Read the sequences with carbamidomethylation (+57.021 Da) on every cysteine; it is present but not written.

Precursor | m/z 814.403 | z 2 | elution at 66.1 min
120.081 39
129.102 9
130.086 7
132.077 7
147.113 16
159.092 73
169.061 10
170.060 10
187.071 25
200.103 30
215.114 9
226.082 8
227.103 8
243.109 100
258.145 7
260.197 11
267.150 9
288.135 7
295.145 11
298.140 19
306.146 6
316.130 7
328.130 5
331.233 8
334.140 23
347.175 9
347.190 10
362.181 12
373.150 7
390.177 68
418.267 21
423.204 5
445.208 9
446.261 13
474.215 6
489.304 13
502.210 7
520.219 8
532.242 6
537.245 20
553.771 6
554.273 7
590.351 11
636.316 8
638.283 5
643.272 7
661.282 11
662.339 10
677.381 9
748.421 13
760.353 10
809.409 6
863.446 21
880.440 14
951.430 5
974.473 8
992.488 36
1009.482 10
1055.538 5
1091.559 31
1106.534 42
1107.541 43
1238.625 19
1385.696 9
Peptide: [+43.0058]-AQFFVEDASTASALK - 99%
Mods: carbamylation on the N-terminus; Monoisotopic mass: 1626.7890 Da; Share of listed intensity explained: 56%; Backbone bonds with an ion: 13 of 14; From protein: Nuclear RNA export factor 1 (NXF1, Q9UBU9); Taxon: Homo sapiens; Precursor neutral mass: 1626.791 Da; Residues the ladder does not order: A1-Q2
Fragment matches: 120.08 [imm. F] | 129.10 [y1-H2O] | 130.09 [y1-NH3] | 147.11 [y1] | 187.07 [internal-DA] | 215.11 [a2] | 226.08 [b2-NH3] | 243.11 [b2] | 260.20 [y2] | 267.15 [internal-FF-CO] | 295.15 [internal-FF] | 331.23 [y3] | 362.18 [a3] | 373.15 [b3-NH3] | 390.18 [b3] | 418.27 [y4] | 423.20 [internal-QFF] | 489.30 [y5] | 520.22 [b4-NH3] | 537.25 [b4] | 590.35 [y6] | 636.32 [b5] | 677.38 [y7] | 748.42 [y8] | 863.45 [y9] | 951.43 [b8] | 974.47 [y10-H2O] | 992.49 [y10] | 1091.56 [y11] | 1238.63 [y12] | 1385.70 [y13]

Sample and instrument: Species sampled: Homo sapiens. Recorded for this sample: clinical group: histologically normal; time: adult; material: CD4+ T cells; extract: basic reversed-phase peptide fractionation; method: basic reversed-phase fractionation, LTQ Orbitrap Elite; fraction: 06. Proteins were digested with trypsin. Spectra were acquired by HCD fragmentation.